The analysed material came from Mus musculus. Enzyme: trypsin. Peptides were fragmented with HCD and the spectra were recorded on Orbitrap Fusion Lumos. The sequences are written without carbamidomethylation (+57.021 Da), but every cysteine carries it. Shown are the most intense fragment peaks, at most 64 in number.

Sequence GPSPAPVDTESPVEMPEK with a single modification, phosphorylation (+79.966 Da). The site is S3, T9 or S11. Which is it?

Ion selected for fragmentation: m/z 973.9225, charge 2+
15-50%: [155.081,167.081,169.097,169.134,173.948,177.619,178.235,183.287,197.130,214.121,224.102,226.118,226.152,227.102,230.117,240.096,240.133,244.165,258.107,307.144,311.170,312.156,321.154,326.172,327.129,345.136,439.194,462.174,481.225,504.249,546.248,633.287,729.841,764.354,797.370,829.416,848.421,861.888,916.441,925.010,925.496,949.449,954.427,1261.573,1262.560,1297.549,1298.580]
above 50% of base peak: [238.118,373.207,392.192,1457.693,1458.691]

Placement on S3 fits y11+ at 1261.573 and y13+ at 1457.693; placement on T9 does not. y8+ at 916.441, y11+ at 1261.573 and y13+ at 1457.693: consistent with S3, not with S11. site: S3 | peptide: GPS[+79.9663]PAPVDTESPVEMPEK.

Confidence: 0.98
Labelled peaks: 155.081: b2+, 224.102: b3-H3PO4+, 312.156: internal-PVD, 321.154: b4-H3PO4+, 326.172: internal-PVE, 373.207: y3+, 392.192: b5-H3PO4+, 504.249: y4+, 633.287: y5+, 829.416: y7+, 916.441: y8+, 1261.573: y11+, 1457.693: y13+, 1458.691: y13+ iso1